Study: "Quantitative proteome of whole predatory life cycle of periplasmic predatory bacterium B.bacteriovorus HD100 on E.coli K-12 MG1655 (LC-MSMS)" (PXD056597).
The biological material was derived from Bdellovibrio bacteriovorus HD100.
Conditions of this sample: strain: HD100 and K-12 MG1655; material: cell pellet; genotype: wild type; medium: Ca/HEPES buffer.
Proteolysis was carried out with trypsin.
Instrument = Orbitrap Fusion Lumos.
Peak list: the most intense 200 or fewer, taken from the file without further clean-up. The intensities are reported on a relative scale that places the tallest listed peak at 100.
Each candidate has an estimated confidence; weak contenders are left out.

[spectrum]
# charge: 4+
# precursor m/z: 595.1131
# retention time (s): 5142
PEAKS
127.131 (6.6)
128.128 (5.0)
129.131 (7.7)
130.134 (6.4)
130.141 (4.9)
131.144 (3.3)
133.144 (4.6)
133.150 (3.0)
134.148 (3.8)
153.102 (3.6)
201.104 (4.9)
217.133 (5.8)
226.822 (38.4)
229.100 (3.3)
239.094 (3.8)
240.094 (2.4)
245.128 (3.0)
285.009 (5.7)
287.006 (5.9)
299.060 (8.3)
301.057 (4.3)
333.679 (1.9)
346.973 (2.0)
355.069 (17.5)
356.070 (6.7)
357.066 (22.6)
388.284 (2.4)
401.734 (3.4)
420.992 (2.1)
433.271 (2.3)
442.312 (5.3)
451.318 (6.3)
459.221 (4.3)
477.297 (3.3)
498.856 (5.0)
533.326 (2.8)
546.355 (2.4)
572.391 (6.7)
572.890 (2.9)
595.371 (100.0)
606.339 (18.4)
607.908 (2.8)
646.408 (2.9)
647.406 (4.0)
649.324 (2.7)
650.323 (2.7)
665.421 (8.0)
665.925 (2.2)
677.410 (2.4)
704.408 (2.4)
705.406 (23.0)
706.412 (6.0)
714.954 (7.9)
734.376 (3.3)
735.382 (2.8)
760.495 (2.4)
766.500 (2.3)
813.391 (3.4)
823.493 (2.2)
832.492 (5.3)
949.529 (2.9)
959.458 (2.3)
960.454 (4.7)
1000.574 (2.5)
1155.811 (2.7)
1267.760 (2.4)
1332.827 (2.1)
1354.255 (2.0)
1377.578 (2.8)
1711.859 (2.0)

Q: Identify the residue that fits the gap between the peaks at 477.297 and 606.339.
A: Gap of 129.042 observed, consistent with residue mass 129.043 for glutamate (E).

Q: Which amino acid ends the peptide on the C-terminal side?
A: K, that is, lysine.

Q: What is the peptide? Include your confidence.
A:
1) [+304.2071]-TAEVPFVDAFIK[+304.2071]K[+304.2071], very strong

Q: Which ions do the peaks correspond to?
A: y1 451.32, y2^2+ 442.31, y3^2+ 498.86, y4^2+ 572.39, y5^2+ 607.91, y6^2+ 665.42, y7^2+ 714.95, b2 477.30, b3 606.34, b4 705.41, b6 949.53, a4 677.41, int(PFVD) 459.22, tag reporter 127.13, tag reporter 128.13, tag reporter 129.13, tag reporter 130.13, tag reporter 130.14, tag reporter 131.14, tag reporter 133.14, tag reporter 133.15, tag reporter 134.15, y4^2+ 13C 572.89, y6^2+ 13C 665.93, b4 13C 706.41